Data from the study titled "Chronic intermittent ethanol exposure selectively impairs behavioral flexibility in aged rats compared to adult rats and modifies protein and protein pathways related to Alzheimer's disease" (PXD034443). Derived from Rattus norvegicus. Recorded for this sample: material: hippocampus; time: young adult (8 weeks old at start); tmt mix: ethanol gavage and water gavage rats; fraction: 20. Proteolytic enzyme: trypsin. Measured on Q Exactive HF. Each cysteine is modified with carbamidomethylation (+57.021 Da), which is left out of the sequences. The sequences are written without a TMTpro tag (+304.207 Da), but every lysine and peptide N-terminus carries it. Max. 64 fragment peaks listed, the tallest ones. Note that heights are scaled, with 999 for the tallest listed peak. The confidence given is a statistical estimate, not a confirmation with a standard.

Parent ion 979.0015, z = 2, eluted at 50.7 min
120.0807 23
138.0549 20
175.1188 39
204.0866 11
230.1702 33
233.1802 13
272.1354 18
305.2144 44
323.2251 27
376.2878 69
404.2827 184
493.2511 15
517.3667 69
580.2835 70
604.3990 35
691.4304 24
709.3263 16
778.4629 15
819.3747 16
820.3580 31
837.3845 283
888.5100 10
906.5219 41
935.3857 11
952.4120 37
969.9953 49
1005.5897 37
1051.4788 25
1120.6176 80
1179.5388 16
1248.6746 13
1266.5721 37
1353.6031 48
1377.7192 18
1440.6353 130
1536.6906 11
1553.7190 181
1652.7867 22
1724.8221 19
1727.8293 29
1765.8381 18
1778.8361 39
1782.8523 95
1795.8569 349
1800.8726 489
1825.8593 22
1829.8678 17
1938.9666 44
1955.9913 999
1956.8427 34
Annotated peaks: F immonium 120.0807 | y1 175.1188 | y2-NH3 272.1354 | tag ion 305.2144 | a1 376.2878 | b1 404.2827 | y4 493.2511 | b2 517.3667 | y5 580.2835 | b3 604.3990 | b4 691.4304 | y6 709.3263 | b5 778.4629 | y7-H2O 819.3747 | y7-NH3 820.3580 | y7 837.3845 | b6-H2O 888.5100 | b6 906.5219 | y8-NH3 935.3857 | y8 952.4120 | precursor-H2O++ 969.9953 | b7 1005.5897 | y9 1051.4788 | b8 1120.6176 | y10 1179.5388 | b9 1248.6746 | y11 1266.5721 | y12 1353.6031 | b10 1377.7192 | y13 1440.6353 | y14-NH3 1536.6906 | y14 1553.7190
Candidate: VISSSQVDQESGFNR
Confidence in the match: 0.99
Modified residues: only the fixed ones | Elemental formula: C76[13C]7H134N22[15N]2O30 | Calculated monoisotopic mass: 1955.9873 Da | Mass error: +0.6 ppm | Bonds covered: 12 of 14 | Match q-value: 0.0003 | Source protein: E3 ubiquitin-protein ligase Praja-2 (Pja2, Q63364) | Location: 318-332 | Stretches of unproven order: G12-N14